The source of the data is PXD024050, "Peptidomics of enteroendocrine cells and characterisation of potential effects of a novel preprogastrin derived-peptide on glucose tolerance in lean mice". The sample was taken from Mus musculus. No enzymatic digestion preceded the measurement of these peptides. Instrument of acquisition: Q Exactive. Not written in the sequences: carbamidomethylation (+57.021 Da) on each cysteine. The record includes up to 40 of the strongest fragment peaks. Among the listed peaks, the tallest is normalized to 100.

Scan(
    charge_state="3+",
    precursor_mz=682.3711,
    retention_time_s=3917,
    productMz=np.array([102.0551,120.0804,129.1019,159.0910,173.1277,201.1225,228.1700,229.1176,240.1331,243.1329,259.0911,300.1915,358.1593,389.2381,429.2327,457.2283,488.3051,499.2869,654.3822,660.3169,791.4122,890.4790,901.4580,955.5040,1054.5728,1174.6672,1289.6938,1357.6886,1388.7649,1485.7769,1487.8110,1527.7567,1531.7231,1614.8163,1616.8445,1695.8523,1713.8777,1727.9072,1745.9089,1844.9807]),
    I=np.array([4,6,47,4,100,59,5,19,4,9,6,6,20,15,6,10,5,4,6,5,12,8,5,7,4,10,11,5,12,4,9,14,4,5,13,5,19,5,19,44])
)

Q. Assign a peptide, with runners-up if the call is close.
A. TVVEEVVDGKVVSSEVKEI
Probability: 99%

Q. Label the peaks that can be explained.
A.
ion	m/z
y3+ +KEI	389.2381
y4+ +V	488.3051
y7+ +SSE	791.4122
y8+ +V	890.4790
y11+ +GKV	1174.6672
y12+ +D	1289.6938
y13+ +V	1388.7649
y14+ +V	1487.8110
y16+ +EE	1745.9089
y17+ +V	1844.9807
b2+ +TV	201.1225
b3+ +V	300.1915
b4+ +E	429.2327
y2-H2O+	243.1329
y16-H2O+	1727.9072
a2+	173.1277
internal KV	228.1700
internal VE	229.1176
internal EE	259.0911
internal VEE	358.1593
internal VVEE	457.2283
E immonium	102.0551

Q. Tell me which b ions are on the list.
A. b2, b3 and b4.

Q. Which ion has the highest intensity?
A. m/z 173.1277, ion a2+, the first 2 residues (TV), charge 1+, minus CO.

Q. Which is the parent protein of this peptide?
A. Keratin, type I cytoskeletal 20 (Krt20, Q9D312), residues 409 to 427.